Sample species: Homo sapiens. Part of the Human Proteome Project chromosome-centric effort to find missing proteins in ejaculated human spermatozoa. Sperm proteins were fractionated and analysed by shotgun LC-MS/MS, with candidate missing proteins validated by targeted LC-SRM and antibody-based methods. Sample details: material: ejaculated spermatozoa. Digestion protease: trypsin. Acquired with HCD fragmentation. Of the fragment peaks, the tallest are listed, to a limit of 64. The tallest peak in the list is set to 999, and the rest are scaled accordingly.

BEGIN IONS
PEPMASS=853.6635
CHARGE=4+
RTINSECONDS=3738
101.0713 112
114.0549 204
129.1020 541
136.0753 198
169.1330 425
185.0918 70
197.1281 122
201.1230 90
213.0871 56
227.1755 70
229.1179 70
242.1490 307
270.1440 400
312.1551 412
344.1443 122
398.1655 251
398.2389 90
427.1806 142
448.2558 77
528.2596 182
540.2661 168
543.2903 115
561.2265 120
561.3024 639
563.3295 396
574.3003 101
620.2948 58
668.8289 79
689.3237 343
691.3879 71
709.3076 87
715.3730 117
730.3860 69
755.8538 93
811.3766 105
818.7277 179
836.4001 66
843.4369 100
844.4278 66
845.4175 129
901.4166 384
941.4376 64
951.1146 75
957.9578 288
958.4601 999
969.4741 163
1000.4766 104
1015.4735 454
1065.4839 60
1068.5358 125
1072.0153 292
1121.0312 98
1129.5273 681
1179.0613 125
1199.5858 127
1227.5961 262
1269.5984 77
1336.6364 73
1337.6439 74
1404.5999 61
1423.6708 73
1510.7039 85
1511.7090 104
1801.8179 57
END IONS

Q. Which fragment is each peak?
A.
* 563.3295 = y4
* 691.3879 = y5
* 969.4741 = y7
* 1068.5358 = y8
* 1199.5858 = y9
* 1336.6364 = y10
* 668.8289 = y10 2+
* 1423.6708 = y11
* 1510.7039 = y12
* 755.8538 = y12 2+
* 1801.8179 = y14
* 901.4166 = y14 2+
* 957.9578 = y15 2+
* 1015.4735 = y16 2+
* 1072.0153 = y17 2+
* 1129.5273 = y18 2+
* 1179.0613 = y19 2+
* 1227.5961 = y20 2+
* 818.7277 = y20 3+
* 951.1146 = y24 3+
* 114.0549 = b1
* 270.1440 = b3
* 398.2389 = b4
* 561.3024 = b5
* 715.3730 = b7
* 843.4369 = b8
* 958.4601 = b9
* 528.2596 = b10 2+
* 1269.5984 = b12
* 129.1020 = y1-H2O
* 811.3766 = y13-NH3 2+
* 543.2903 = b5-H2O
* 941.4376 = b9-NH3
* 242.1490 = a3
* 169.1330 = int(PV-CO)
* 185.0918 = int(DP-CO)
* 197.1281 = int(PV)
* 201.1230 = int(DL-CO)
* 213.0871 = int(DP)
* 229.1179 = int(DL)
* 312.1551 = int(DPV)
* 344.1443 = int(DLD)
* 398.1655 = int(PGQD)
* 427.1806 = int(DPVD)
* 448.2558 = int(GVKY)
* 540.2661 = int(PVDLD)
* 101.0713 = imm(Q)
* 136.0753 = imm(Y)
* 1337.6439 = y10 M+1
* 1511.7090 = y12 M+1

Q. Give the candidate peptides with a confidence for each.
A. (ac)-AGVKYPGQDPVDLDIYQSSHMVDYQPYRK (prob. 99%)

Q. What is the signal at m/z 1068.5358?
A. At m/z 1068.5358 the ion is y8, which denotes the last 8 residues (VDYQPYRK), charge 1+.